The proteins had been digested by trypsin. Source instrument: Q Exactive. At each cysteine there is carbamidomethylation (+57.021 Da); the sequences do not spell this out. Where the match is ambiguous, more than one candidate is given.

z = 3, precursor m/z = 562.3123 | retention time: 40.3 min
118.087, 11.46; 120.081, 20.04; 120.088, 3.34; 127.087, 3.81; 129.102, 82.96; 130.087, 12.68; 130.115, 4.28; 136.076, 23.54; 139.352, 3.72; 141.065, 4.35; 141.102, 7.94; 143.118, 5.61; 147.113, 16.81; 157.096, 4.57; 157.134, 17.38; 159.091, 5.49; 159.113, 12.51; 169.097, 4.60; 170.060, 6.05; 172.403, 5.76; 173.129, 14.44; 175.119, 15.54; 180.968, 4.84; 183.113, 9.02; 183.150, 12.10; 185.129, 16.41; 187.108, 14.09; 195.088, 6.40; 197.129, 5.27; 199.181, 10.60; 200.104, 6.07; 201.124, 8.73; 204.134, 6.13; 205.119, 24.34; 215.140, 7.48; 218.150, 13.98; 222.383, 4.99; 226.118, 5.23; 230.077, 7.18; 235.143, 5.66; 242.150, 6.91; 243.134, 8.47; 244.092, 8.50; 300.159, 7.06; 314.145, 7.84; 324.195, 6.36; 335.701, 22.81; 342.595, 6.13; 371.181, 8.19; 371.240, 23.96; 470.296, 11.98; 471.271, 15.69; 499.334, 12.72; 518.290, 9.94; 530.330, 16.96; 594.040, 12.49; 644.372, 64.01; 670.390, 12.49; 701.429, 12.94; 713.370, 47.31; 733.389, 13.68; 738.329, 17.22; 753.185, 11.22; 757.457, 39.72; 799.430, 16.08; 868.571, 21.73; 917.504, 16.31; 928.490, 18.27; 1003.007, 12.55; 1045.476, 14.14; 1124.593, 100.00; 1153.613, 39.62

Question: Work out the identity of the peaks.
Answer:
129.102	y1-H2O
130.087	y1-NH3
147.113	y1
201.124	y2-NH3
218.150	y2
314.145	NAQ internal
470.296	b4
530.330	y5
644.372	y6
713.370	y13-H2O^2
757.457	y7
799.430	b7

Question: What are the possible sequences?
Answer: KLDLTNNEINAQIAK
Assignment confidence: 0.99
Alternatives: none close

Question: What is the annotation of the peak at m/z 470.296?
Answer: Assignment for m/z 470.296: b4, i.e. the first 4 residues (KLDL), charge 1+.

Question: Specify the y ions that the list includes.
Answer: y1, y2, y5, y6 and y7.

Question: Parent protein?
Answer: Bfr1p (BFR1, Q5AMT7), residues 41 to 55.